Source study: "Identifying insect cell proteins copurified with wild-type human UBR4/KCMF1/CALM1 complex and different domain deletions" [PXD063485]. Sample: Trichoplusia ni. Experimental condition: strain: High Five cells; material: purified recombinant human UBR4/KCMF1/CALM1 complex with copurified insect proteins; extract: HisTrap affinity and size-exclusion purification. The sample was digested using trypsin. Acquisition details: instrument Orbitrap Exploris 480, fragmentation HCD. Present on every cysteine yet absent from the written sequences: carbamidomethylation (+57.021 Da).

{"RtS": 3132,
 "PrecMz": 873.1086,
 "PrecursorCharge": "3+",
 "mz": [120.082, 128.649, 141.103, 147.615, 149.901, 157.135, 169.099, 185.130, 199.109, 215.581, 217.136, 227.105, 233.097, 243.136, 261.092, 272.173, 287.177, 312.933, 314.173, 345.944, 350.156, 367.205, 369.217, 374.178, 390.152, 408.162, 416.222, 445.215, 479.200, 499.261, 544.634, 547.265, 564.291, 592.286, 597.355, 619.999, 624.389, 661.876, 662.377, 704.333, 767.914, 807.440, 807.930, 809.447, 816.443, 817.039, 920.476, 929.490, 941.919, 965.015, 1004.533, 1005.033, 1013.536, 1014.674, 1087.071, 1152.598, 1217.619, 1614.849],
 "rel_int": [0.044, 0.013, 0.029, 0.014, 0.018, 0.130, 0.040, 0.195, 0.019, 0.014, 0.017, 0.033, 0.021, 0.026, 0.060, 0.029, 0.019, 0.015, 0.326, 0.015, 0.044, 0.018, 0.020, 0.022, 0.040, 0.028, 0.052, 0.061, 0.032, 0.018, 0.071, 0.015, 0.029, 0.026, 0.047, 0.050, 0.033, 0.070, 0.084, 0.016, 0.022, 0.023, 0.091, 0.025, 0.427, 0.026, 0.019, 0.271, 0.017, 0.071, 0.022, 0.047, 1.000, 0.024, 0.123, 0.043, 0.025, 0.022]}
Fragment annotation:
272.173 y2 +PR
624.389 y6
597.355 y10^2
661.876 y11^2 +E
767.914 y13^2 +PD
816.443 y14^2 +P
929.490 y16^2 +PE
965.015 y17^2 +A
1013.536 y18^2 +P
1087.071 y19^2 +F
1152.598 y20^2 +M
185.130 b2 +AL
314.173 b3 +E
445.215 b4 +M
592.286 b5 +F
1614.849 y14-17
807.440 y14-18^2
807.930 y14-17^2
1004.533 y18-18^2
1005.033 y18-17^2
157.135 a2
564.291 a5
141.103 internal PA-28
169.099 internal PA
199.109 internal PE-28
227.105 internal PE
233.097 internal EM-28
243.136 internal LE
261.092 internal EM
374.178 internal LEM
390.152 internal EMF-18
408.162 internal EMF
120.082 immonium F
662.377 y11^2 iso1
Peptide call: ALEMFPAPEPPDEYRHLPALAPR 99%
Formula: C120H181N31O33S | Monoisotopic mass: 2616.3159 Da | Explained intensity: 86% | Backbone bonds with an ion: 12 of 22 | Protein: E3 ubiquitin-protein ligase (LOC113498820, A0A7E5W2M6) | Species: Trichoplusia ni